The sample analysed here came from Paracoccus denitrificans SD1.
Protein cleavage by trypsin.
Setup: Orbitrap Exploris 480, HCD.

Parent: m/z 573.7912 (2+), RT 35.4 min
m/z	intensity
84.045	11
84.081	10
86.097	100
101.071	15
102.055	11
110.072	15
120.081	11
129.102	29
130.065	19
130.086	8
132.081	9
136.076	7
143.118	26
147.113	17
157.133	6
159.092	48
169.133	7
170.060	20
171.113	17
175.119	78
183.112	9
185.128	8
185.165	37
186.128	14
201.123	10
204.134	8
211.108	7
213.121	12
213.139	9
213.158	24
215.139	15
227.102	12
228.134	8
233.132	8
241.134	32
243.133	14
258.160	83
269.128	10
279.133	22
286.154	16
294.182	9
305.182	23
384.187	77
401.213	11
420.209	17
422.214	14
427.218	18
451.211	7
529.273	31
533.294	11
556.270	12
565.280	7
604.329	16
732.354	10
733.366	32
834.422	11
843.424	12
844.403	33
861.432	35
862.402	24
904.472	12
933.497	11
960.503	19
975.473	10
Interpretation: WVQEALDTGK
Probability correct: 0.99
Modifications: none
Molecular formula: C51H79N13O17
Precursor mass error: -3.3 ppm
Protein: Histone family protein nucleoid-structuring protein H-NS (Pden_2782, A1B5S2)
Protein positions: 86-95
Species: Paracoccus denitrificans
Residues the ladder does not order: none
Annotated peaks: 84.045 is immonium E-H2O; 84.081 is immonium K-NH3; 86.097 is immonium L/I; 101.071 is immonium Q; 102.055 is immonium E; 129.102 is y1-H2O; 130.086 is y1-NH3; 147.113 is y1; 159.092 is immonium W; 204.134 is y2; 258.160 is a2; 286.154 is b2; 305.182 is y3; 420.209 is y4; 422.214 is y8-H2O++; 533.294 is y5; 565.280 is parent-NH3++; 604.329 is y6; 733.366 is y7; 843.424 is y8-H2O; 844.403 is y8-NH3; 861.432 is y8; 960.503 is y9